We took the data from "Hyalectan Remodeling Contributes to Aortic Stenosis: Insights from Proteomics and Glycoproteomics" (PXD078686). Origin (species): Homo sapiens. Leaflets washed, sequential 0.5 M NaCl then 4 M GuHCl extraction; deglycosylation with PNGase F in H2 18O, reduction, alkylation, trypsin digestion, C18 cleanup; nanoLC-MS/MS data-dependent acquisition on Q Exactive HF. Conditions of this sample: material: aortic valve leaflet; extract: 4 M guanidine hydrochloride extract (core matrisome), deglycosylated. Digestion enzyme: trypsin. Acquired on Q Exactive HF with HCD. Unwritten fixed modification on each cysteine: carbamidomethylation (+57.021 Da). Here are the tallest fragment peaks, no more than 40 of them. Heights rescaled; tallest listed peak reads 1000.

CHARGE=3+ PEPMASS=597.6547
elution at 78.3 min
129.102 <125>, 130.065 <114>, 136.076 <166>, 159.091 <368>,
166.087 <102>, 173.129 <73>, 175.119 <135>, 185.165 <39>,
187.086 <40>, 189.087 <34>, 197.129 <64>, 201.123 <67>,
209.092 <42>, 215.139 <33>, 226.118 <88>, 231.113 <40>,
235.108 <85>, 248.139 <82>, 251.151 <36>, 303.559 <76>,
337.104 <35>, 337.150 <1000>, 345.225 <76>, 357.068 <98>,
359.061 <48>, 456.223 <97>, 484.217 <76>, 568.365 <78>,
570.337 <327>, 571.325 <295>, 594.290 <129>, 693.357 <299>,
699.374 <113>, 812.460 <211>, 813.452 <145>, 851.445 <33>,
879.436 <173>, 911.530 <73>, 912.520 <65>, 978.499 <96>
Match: HLEVDVWVIEPQGLR via the M+1 peak [85%]
Modified residues: none
Chemical formula: C82H128N22O23
Calculated mass: 1788.9523 Da
Species: Homo sapiens
Precursor neutral mass: 1789.942 Da (M+1 peak)
Residues the ladder does not order: H1-L2, E3-D5, P11-Q12, G13-L14
What each peak is: 175.119: y1+; 345.225: y3+; 570.337: y5+; 699.374: y6+; 812.460: y7+; 911.530: y8+; 251.151: b2+; 594.290: b5+; 693.357: b6+; 879.436: b7+; 978.499: b8+; 851.445: a7+; 159.091: imm(W)